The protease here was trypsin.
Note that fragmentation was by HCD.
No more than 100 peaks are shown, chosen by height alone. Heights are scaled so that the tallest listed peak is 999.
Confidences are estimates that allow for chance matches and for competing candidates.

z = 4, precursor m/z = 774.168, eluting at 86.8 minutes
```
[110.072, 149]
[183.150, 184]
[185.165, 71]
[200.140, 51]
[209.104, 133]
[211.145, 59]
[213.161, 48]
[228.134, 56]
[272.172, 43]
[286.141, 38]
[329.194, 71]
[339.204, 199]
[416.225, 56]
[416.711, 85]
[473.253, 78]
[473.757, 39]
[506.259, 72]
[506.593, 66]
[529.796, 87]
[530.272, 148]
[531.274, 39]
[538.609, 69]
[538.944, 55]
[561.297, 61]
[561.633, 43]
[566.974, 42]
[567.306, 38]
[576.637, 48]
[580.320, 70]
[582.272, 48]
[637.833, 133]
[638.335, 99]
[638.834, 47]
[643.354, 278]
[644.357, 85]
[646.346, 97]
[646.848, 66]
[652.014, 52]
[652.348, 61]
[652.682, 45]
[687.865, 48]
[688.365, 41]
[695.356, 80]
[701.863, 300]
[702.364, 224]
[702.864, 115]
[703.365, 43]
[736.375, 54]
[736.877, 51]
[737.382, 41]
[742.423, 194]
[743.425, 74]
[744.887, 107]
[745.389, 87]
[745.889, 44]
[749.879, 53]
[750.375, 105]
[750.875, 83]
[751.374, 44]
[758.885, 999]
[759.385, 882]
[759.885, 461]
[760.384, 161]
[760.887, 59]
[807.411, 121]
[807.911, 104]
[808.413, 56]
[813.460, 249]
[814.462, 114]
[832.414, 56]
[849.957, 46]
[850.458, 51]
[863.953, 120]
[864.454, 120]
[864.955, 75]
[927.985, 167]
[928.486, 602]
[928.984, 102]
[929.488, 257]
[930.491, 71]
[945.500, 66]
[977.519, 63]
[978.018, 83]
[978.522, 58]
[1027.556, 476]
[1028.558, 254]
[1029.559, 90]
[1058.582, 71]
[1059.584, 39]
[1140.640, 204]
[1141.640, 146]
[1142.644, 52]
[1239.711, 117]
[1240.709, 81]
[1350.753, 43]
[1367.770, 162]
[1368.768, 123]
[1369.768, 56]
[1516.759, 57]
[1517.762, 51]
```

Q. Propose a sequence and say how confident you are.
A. HAMEIIHLLTDQNPIQVIVDAVINSGPR
Match probability: 99%

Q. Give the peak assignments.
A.
| m/z | ion |
|---|---|
| 272.17 | y(2) |
| 329.19 | y(3) |
| 416.23 | y(4) |
| 530.27 | y(5) |
| 643.35 | y(6) |
| 742.42 | y(7) |
| 813.46 | y(8) |
| 928.49 | y(9) |
| 1027.56 | y(10) |
| 1140.64 | y(11) |
| 1239.71 | y(12) |
| 1367.77 | y(13) |
| 209.10 | b(2) |
| 582.27 | b(5) |
| 695.36 | b(6) |
| 832.41 | b(7) |
| 416.71 | b(7)(2+) |
| 945.50 | b(8) |
| 473.25 | b(8)(2+) |
| 1058.58 | b(9) |
| 529.80 | b(9)(2+) |
| 580.32 | b(10)(2+) |
| 637.83 | b(11)(2+) |
| 701.86 | b(12)(2+) |
| 1516.76 | b(13) |
| 758.89 | b(13)(2+) |
| 506.26 | b(13)(3+) |
| 807.41 | b(14)(2+) |
| 538.61 | b(14)(3+) |
| 863.95 | b(15)(2+) |
| 927.99 | b(16)(2+) |
| 977.52 | b(17)(2+) |
| 652.01 | b(17)(3+) |
| 1350.75 | y(13)-NH3 |
| 749.88 | b(13)-H2O(2+) |
| 750.38 | b(13)-NH3(2+) |
| 183.15 | internal-PI-CO |
| 185.17 | internal-VI-CO |
| 200.14 | internal-QV-CO |
| 211.15 | internal-PI |
| 213.16 | internal-VI |
| 228.13 | internal-QV |
| 286.14 | internal-VDA |
| 339.20 | internal-PIQ |
| 110.07 | imm H |
| 473.76 | b(8)(2+) M+1 |
| 506.59 | b(13)(3+) M+1 |
| 531.27 | y(5) M+1 |
| 538.94 | b(14)(3+) M+1 |
| 638.34 | b(11)(2+) M+1 |
| 638.83 | b(11)(2+) M+2 |
| 644.36 | y(6) M+1 |
| 652.35 | b(17)(3+) M+1 |
| 652.68 | b(17)(3+) M+2 |
| 702.36 | b(12)(2+) M+1 |
| 702.86 | b(12)(2+) M+2 |
| 703.37 | b(12)(2+) M+3 |
| 743.43 | y(7) M+1 |
| 750.88 | b(13)-NH3(2+) M+1 |
| 751.37 | b(13)-NH3(2+) M+2 |
| 759.39 | b(13)(2+) M+1 |
| 759.89 | b(13)(2+) M+2 |
| 760.38 | b(13)(2+) M+3 |
| 807.91 | b(14)(2+) M+1 |
| 808.41 | b(14)(2+) M+2 |
| 814.46 | y(8) M+1 |
| 864.45 | b(15)(2+) M+1 |
| 864.96 | b(15)(2+) M+2 |
| 929.49 | y(9) M+1 |
| 930.49 | y(9) M+2 |
| 978.02 | b(17)(2+) M+1 |
| 978.52 | b(17)(2+) M+2 |
| 1028.56 | y(10) M+1 |
| 1029.56 | y(10) M+2 |
| 1059.58 | b(9) M+1 |
| 1141.64 | y(11) M+1 |
| 1142.64 | y(11) M+2 |
| 1240.71 | y(12) M+1 |
| 1368.77 | y(13) M+1 |
| 1369.77 | y(13) M+2 |
| 1517.76 | b(13) M+1 |

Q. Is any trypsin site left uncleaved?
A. There are none.

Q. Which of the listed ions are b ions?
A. b2, b5, b6, b7, b8, b9, b10, b11, b12, b13, b14, b15, b16 and b17.